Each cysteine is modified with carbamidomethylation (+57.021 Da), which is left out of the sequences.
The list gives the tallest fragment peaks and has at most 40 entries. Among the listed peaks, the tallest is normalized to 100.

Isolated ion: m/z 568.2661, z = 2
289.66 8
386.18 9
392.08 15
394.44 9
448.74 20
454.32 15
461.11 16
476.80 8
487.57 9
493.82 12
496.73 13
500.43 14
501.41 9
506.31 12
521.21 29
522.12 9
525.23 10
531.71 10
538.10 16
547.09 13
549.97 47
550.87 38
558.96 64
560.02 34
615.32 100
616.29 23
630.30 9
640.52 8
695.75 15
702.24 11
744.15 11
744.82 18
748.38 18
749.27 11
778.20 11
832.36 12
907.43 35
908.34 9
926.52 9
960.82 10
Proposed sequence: IDYEPVDER
Confidence: 95%
Molecular formula: C49H74N12O19
Error: -1.5 ppm
Matched intensity: 42%
Backbone bonds with an ion: 4 of 8
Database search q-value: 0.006
Protein match: ABC-type xenobiotic transporter (KP509_31G069200, A0A8T2QZ74)
Position in protein: 1594-1602
Protein's organism: Ceratopteris richardii
Precursor neutral mass: 1134.518 Da
Assignments: 392.08 b3 | 454.32 y7^2+ | 521.21 b4 | 522.12 b4 13C | 558.96 prec-H2O^2+ | 615.32 y5 | 616.29 y5 13C | 832.36 b7 | 907.43 y7 | 908.34 y7 13C

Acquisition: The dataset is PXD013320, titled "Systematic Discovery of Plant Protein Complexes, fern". This one is from Ceratopteris richardii. Recorded for this sample: run type: fraction series; material: frond extract; extract: native extract, size exclusion chromatography. Digestion was done with trypsin. Measured on Orbitrap Fusion. The fragment scans are low resolution (about ±0.5 m/z).